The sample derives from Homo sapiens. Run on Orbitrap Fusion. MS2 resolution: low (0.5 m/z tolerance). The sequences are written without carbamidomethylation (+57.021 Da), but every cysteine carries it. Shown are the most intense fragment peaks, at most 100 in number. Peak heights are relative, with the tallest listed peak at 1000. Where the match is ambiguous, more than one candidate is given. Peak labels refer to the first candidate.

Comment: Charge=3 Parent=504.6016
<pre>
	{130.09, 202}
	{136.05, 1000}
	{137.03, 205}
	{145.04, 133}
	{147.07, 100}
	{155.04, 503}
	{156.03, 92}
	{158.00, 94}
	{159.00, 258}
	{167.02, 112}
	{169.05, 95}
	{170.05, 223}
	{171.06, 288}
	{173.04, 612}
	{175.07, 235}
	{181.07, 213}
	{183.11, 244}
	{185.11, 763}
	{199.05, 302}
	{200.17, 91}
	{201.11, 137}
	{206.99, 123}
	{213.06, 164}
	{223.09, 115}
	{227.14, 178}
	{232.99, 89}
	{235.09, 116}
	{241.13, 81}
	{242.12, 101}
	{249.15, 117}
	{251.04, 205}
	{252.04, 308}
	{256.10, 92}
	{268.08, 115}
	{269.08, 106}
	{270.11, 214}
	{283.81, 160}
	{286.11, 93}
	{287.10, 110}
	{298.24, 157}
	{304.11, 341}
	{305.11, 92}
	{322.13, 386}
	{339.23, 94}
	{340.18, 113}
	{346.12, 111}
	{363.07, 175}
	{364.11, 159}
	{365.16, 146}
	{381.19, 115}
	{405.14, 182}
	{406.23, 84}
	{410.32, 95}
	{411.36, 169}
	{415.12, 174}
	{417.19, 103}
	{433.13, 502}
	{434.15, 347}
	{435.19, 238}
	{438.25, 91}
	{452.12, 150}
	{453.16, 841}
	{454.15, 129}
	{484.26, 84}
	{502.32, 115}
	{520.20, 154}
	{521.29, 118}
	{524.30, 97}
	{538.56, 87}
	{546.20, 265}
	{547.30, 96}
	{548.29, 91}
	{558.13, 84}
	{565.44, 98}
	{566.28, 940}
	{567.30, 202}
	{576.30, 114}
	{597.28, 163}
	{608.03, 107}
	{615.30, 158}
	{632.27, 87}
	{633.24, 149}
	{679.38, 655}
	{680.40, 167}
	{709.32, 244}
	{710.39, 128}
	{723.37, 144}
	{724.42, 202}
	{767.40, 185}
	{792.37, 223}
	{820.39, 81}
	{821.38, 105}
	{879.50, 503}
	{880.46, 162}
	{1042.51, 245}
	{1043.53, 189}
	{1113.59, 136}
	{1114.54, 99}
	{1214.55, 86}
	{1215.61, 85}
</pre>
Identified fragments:
| m/z | ion |
|---|---|
| 136.05 | imm(Y) |
| 566.28 | y4 |
| 453.16 | y3 |
| 185.11 | y1 |
| 679.38 | y5 |
| 173.04 | a2 |
| 879.50 | y7 |
| 322.13 | y2 |
| 304.11 | y2-H2O |
| 1042.51 | y8 |
| 792.37 | y6 |
| 270.11 | a3 |
| 567.30 | y4+i |
| 1043.53 | y8+i |
| 680.40 | y5+i |
| 880.46 | y7+i |
| 283.81 | y4(2+) |
| 633.24 | b6 |
| 201.11 | b2 |
| 1113.59 | y9 |
| 454.15 | y3+i |
| 608.03 | y10(2+) |
| 417.19 | b8(2+) |
| 1114.54 | y9+i |
| 1214.55 | y10 |
Proposed peptides:
  EAPTAYSLLIMHR(+10.01)	0.99
Modifications: a heavy SILAC label on R13
Chemical formula: C61[13C]6H108N14[15N]4O19S
Bond coverage: 11 of 12
Protein match: Amidophosphoribosyltransferase (PPAT, Q06203)
Organism: Homo sapiens
Residues the ladder does not order: E1-A2